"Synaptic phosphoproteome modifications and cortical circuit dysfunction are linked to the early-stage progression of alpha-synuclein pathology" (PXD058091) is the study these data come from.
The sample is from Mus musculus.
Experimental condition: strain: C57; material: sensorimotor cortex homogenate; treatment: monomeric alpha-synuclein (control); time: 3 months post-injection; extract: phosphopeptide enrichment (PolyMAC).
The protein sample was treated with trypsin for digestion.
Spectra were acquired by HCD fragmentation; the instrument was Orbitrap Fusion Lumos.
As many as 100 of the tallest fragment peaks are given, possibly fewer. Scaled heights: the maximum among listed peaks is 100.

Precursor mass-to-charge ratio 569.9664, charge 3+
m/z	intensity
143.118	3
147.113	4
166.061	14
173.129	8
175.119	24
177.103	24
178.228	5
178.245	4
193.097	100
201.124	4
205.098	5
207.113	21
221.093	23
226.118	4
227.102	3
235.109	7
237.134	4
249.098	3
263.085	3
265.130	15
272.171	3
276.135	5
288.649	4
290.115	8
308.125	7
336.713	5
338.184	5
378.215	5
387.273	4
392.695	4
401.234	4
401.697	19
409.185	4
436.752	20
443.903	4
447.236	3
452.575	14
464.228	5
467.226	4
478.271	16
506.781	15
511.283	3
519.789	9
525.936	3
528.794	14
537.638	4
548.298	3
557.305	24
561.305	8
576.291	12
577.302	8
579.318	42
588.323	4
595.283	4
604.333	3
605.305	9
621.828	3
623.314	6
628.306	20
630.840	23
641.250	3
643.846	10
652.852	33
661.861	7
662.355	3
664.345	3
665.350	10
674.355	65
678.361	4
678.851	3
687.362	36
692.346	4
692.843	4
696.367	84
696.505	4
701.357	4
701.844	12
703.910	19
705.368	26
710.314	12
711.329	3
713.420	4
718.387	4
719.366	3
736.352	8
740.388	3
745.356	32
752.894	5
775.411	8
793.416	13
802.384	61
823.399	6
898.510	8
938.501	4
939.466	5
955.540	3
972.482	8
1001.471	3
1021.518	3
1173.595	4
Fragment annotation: y1 +R at 175.119; y2 +Y at 338.184; y4 +HT at 576.291; y4²⁺ at 288.649; y6 +PE at 802.384; y6²⁺ at 401.697; b1 +(fo)-H at 166.061; b2 +V at 265.130; b3 +L at 378.215; b6 +SGT at 623.314; b8 +LG at 793.416; y6-H2O²⁺ at 392.695; b4-H2O at 447.236; b6-H2O at 605.305; b7-H2O at 718.387; b8-H2O at 775.411; a2 at 237.134
Likeliest peptide: (fo)-HVLSGTLGIPEHTYR (fair, 80%)
Precursor neutral mass: 1706.877 Da